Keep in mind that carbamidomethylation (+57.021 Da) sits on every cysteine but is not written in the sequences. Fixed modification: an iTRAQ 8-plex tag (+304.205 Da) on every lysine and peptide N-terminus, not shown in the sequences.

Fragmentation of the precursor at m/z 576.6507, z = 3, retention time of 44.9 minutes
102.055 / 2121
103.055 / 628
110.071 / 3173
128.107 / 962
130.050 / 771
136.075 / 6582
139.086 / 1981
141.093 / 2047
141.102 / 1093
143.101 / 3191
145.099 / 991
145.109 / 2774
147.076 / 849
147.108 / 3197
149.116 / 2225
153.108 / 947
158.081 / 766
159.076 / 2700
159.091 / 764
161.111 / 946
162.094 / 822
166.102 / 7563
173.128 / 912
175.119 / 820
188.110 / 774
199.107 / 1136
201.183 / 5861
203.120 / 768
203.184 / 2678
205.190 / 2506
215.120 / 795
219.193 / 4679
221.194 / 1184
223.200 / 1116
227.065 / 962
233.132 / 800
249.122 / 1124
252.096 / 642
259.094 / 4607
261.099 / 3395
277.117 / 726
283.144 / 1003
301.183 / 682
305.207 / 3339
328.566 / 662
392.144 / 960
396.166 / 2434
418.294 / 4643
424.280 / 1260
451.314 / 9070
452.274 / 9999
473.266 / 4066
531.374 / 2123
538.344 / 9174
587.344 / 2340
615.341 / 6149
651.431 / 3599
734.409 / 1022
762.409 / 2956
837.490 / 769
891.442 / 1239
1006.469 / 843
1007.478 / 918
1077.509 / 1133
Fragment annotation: 451.314 y1 +K | 538.344 y2 +S | 651.431 y3 +L | 837.490 y5 +N[Deamidated]A | 452.274 b1 +F | 615.341 b2 +Y | 762.409 b3 +F | 891.442 b4 +E | 1006.469 b5 +N[Deamidated] | 1077.509 b6 +A | 424.280 a1 | 587.344 a2 | 734.409 a3 | 392.144 internal-FEN[Deamidated] | 102.055 imm(E) | 136.075 imm(Y) | 305.207 tag ion | 1007.478 b5 13C
Sequences that fit:
  FYFEN[Deamidated]ALSK [confident]
Modifications: deamidation on N5
Monoisotopic mass: 1726.9391 Da
Matched intensity: 41%
Bonds covered: 8 of 8
Measured neutral mass: 1726.930 Da
Stretches of unproven order: none

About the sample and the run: Protein cleavage by trypsin. Measured on Q Exactive.